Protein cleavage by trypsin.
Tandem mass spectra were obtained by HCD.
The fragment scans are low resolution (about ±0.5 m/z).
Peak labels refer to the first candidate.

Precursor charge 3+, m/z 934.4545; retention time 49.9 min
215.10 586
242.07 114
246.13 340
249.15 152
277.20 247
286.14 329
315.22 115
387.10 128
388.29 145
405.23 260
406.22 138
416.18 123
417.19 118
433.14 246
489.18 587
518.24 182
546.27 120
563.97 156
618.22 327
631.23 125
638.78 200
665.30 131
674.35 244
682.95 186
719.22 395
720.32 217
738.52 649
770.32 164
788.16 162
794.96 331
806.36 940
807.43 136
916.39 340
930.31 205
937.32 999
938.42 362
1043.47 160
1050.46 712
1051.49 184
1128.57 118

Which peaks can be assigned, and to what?
246.13 is y2+ +AR, 489.18 is y5+ +GGE, 618.22 is y6+ +E, 719.22 is y7+ +T, 806.36 is y8+ +S, 937.32 is y9+ +M, 1050.46 is y10+ +I, 1128.57 is y21++, 215.10 is b2+ +TL, 286.14 is b3+ +A, 433.14 is b4+ +F, 546.27 is b5+ +I, 638.78 is b12++, 674.35 is b13++ +A, 738.52 is b14++ +Q, 794.96 is b15++ +L, 665.30 is b13-H2O++, 405.23 is a4+, 518.24 is a5+, 720.32 is y7+ 13C, 807.43 is y8+ 13C, 938.42 is y9+ 13C, 1051.49 is y10+ 13C

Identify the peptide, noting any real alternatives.
TLAFISDREGDAAQLYIMSTEGGEAR [99%]

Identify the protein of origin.
Uncharacterized peptidase YuxL (yuxL, P39839), residues 77 to 102.

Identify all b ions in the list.
b2, b3, b4, b5, b12, b13, b14 and b15.

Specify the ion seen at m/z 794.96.
The peak at m/z 794.96 belongs to b15++, i.e. the first 15 residues (TLAFISDREGDAAQL), charge 2+.